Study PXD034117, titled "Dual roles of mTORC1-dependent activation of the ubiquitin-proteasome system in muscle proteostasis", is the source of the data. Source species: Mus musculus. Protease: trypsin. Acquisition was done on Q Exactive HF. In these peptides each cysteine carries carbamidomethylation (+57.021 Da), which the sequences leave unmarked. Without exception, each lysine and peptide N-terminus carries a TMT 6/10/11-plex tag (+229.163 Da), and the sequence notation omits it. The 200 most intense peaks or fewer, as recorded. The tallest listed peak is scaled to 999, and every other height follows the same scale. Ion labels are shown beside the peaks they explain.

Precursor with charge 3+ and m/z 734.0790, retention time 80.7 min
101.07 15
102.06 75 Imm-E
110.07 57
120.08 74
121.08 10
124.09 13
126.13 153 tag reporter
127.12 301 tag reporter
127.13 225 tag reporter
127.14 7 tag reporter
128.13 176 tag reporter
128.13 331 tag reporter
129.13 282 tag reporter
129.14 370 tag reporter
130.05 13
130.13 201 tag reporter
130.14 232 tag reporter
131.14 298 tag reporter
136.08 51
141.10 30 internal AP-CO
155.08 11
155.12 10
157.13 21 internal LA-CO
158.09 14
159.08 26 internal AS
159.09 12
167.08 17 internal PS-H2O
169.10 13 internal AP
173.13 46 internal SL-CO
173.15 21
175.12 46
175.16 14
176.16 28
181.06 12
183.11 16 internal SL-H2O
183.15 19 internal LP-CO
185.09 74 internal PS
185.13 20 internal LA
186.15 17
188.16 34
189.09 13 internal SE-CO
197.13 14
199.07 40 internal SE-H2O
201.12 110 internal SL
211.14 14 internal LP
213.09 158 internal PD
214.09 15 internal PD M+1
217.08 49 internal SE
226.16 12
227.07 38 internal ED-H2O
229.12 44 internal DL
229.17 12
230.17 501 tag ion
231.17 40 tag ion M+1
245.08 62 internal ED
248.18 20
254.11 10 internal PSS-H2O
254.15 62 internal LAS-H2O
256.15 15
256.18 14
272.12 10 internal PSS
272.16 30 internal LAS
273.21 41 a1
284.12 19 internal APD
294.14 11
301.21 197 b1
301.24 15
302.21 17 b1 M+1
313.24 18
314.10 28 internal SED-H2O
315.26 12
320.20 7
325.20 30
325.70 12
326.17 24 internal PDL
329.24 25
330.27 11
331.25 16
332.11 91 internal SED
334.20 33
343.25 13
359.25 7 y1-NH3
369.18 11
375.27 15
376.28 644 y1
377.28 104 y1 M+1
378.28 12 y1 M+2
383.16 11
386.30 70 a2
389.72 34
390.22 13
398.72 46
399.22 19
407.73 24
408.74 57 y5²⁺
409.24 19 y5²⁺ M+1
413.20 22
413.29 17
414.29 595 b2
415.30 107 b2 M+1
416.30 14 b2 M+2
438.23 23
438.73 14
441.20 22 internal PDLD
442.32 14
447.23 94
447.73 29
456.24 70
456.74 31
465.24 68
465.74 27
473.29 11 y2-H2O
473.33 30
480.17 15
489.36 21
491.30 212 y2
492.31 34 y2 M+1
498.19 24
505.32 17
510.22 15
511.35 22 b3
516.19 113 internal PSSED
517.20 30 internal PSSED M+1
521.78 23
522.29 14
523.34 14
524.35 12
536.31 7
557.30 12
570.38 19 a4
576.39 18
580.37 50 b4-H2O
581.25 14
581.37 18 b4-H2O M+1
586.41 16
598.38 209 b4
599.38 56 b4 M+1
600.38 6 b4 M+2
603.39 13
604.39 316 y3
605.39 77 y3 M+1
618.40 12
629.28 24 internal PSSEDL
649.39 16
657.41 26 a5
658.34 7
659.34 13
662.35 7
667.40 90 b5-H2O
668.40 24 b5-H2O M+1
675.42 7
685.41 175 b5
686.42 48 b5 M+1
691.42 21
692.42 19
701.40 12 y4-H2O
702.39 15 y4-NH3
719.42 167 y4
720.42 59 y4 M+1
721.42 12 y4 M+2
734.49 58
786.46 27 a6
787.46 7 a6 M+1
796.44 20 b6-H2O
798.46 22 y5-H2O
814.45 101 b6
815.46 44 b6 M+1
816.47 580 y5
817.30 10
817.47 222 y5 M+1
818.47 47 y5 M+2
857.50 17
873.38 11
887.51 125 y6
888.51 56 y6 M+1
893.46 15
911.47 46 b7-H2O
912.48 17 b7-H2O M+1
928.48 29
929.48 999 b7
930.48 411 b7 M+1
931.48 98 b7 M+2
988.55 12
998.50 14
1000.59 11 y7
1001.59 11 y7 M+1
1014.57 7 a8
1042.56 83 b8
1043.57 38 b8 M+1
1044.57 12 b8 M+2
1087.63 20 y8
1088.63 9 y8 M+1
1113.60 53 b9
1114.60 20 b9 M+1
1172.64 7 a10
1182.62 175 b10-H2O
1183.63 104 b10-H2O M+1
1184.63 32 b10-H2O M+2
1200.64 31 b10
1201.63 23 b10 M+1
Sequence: ALPSSEDLASLAPDLDK [0.99]
PTMs: only the fixed ones
Mass error: +5.1 ppm
Intensity explained: 86%
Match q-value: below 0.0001
Order not fixed by the main ion series: none